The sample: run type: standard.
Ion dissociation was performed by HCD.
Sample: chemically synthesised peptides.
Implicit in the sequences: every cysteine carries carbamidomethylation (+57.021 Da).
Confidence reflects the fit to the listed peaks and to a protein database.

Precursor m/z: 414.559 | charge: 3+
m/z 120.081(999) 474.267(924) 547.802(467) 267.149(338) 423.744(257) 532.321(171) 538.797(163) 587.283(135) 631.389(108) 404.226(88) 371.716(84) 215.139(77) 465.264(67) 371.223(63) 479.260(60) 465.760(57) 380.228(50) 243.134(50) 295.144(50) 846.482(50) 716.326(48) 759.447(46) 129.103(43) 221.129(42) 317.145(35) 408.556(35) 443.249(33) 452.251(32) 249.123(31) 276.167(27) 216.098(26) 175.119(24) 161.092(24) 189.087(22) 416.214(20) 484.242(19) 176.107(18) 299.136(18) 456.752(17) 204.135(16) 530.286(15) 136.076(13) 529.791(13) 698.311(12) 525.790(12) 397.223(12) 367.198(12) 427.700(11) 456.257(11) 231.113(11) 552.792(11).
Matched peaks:
* 175.119 = y1 +R
* 276.167 = y2 +T
* 404.226 = y3 +Q
* 532.321 = y4 +K
* 631.389 = y5 +V
* 759.447 = y6 +Q
* 380.228 = y6^2
* 846.482 = y7 +S
* 423.744 = y7^2
* 474.267 = y8^2 +T
* 547.802 = y9^2 +F
* 295.144 = b2 +FF
* 371.223 = y6-H2O^2
* 371.716 = y6-NH3^2
* 465.264 = y8-H2O^2
* 465.760 = y8-NH3^2
* 538.797 = y9-H2O^2
* 267.149 = a2
* 408.556 = precursor-H2O^3
* 161.092 = internal TS-CO
* 189.087 = internal TS
* 216.098 = internal SQ
* 221.129 = internal FT-CO
* 231.113 = internal FT-H2O
* 249.123 = internal FT
* 299.136 = internal TSQ-H2O
* 317.145 = internal TSQ
* 416.214 = internal TSQV
* 120.081 = imm. F
Likeliest peptide: FFTSQVKQTR [99%]
PTMs: none; Calculated monoisotopic mass: 1240.6564 Da; Bond coverage: 9 of 9; Measured neutral mass: 1240.655 Da; Stretches of unproven order: none